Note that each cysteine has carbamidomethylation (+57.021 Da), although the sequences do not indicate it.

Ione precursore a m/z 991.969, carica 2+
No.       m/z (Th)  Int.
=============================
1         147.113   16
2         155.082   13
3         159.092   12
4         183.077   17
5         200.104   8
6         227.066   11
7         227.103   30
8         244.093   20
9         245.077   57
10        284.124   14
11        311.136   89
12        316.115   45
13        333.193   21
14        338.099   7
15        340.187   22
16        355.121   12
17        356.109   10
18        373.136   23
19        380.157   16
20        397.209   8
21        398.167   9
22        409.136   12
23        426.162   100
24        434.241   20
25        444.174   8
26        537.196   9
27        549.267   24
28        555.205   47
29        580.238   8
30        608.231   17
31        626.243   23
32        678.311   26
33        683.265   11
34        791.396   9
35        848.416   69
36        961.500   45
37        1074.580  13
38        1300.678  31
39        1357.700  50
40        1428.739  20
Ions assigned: 147.113 is y1; 155.082 is a2; 159.092 is imm W; 183.077 is b2; 200.104 is internal AQ; 227.066 is internal DE-H2O; 227.103 is internal PE; 244.093 is internal QD; 245.077 is internal DE; 284.124 is internal GPE; 311.136 is b3; 316.115 is internal DEA; 333.193 is y2; 340.187 is internal PEI; 373.136 is internal QDE; 397.209 is internal GPEI; 398.167 is a4; 409.136 is b4-NH3; 426.162 is b4; 434.241 is y3; 444.174 is internal AQDE; 537.196 is b5-H2O; 549.267 is y4; 555.205 is b5; 608.231 is b6-H2O; 626.243 is b6; 678.311 is y5; 683.265 is b7; 791.396 is y6; 848.416 is y7; 961.500 is y8; 1074.580 is y9; 1300.678 is y11; 1357.700 is y12; 1428.739 is y13
Putative IDs:
* (-17.03)-QAQDEAGPEILGLEDTWK, confident
Mods: cyclisation to pyroglutamate on the N-terminus
Monoisotopic mass: 1981.9269 Da
Intensity explained: 95%
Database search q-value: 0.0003
Source protein: BCAS2 protein (SMACR_03234, A0A8S8ZWN6)
Neutral mass: 1981.923 Da

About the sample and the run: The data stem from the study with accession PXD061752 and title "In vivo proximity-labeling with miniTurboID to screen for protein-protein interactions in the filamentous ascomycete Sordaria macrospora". The material is from Sordaria macrospora. Digestion of the proteins employed trypsin. Acquisition was done on Q Exactive HF. Peaks come from MaxQuant's processed lists, in which most multiply charged fragments are given as 1+.